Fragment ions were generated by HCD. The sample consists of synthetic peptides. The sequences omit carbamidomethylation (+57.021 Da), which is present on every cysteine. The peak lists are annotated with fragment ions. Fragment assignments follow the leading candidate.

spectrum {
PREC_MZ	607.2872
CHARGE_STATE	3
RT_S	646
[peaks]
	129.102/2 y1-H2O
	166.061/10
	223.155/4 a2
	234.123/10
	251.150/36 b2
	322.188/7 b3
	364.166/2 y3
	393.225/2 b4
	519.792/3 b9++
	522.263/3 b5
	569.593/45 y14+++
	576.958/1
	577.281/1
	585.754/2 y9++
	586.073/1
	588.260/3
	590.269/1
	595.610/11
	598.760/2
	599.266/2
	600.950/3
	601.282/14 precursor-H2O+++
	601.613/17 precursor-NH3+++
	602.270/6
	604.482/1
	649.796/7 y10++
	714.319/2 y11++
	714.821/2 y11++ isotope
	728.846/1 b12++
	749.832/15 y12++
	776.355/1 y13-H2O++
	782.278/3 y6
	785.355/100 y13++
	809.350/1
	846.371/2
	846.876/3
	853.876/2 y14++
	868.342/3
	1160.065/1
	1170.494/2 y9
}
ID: IHAAEKPYKCEECGK (confident, 99%)
Monoisotopic mass: 1818.8393 Da | Mass error: +0.3 ppm | Backbone bonds with an ion: 8 of 14 | Observed mass: 1818.840 Da | Stretches of unproven order: P7-K9, C10-E12, C13-K15